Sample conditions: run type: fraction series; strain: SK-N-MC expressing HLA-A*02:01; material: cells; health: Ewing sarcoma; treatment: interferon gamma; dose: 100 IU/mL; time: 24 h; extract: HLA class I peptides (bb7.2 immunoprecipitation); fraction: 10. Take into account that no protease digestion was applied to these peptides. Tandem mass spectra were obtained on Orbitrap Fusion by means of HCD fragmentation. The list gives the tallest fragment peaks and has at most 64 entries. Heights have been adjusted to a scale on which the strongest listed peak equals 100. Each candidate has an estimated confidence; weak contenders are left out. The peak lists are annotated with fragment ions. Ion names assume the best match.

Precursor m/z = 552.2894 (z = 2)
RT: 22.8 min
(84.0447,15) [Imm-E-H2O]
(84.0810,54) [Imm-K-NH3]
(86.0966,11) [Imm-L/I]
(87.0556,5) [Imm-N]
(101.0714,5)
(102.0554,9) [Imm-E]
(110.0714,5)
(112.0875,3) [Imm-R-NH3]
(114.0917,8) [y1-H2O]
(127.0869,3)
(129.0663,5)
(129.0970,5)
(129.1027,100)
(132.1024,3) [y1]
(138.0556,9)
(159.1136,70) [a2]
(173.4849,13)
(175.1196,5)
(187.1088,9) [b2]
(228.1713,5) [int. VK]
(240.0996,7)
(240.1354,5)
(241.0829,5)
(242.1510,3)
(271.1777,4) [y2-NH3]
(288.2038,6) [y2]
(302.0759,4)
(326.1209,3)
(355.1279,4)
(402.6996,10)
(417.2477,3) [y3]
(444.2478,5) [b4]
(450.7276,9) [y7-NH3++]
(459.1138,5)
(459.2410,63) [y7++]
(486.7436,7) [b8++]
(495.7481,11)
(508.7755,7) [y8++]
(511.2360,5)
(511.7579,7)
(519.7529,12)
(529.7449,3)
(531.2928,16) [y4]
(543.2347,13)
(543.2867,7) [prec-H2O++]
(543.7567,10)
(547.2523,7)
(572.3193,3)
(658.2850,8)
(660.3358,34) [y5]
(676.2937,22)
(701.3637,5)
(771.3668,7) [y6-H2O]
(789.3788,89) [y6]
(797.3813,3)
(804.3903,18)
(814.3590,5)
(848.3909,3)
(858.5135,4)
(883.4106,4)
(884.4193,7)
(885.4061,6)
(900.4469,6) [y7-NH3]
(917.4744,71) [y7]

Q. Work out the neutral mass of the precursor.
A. Neutral mass: 1102.564 Da; formula: (m/z − 1.00728) × 2.

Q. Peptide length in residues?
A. The peptide is 9 residues long.

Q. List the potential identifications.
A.
  SVKEENERL [99%]

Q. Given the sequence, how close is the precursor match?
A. theoretical_mz=552.2882; error=+2.2 ppm.

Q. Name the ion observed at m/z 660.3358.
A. The signal at m/z 660.3358 corresponds to y5, namely the last 5 residues (ENERL), charge 1+.